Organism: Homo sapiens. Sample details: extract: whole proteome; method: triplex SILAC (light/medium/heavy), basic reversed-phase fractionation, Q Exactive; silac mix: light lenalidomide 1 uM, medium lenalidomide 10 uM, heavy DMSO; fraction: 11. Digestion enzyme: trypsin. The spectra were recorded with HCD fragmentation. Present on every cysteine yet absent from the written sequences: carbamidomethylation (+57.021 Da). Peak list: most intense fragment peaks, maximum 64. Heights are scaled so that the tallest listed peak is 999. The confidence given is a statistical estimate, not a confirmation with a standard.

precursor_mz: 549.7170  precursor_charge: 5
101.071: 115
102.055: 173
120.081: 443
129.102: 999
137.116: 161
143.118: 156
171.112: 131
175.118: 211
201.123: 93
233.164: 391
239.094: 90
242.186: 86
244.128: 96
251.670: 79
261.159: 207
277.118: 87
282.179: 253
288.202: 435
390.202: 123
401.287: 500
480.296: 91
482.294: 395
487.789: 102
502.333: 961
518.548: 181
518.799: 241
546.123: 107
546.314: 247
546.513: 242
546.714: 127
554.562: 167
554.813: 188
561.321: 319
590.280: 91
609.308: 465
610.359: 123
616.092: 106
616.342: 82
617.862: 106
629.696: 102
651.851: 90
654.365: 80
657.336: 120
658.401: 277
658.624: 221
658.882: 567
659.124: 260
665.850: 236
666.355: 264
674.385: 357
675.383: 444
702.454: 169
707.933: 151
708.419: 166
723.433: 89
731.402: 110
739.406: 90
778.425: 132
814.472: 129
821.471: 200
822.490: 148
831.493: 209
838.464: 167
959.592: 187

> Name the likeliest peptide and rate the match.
{"LGLKFDGKNEDLVDKIKESLTLLR": "firm, 99%"}

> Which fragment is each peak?
102.055 [immonium E], 120.081 [immonium F], 143.118 [a2+], 171.112 [b2+], 175.118 [y1+], 201.123 [int SL], 242.186 [int LK], 244.128 [int DK], 251.670 [y4++], 288.202 [y2+], 401.287 [y3+], 480.296 [y8++], 502.333 [y4+], 546.314 [parent-NH3^5], 546.513 [parent-NH3^5 M+1], 546.714 [parent-NH3^5 M+2], 609.308 [b11++], 657.336 [b12-NH3++], 658.401 [y11++], 665.850 [b12++], 666.355 [b12++ M+1], 674.385 [b6+], 702.454 [y6+], 707.933 [y12++], 731.402 [b7+], 778.425 [y20+++], 814.472 [y7-NH3+], 831.493 [y7+], 959.592 [y8+]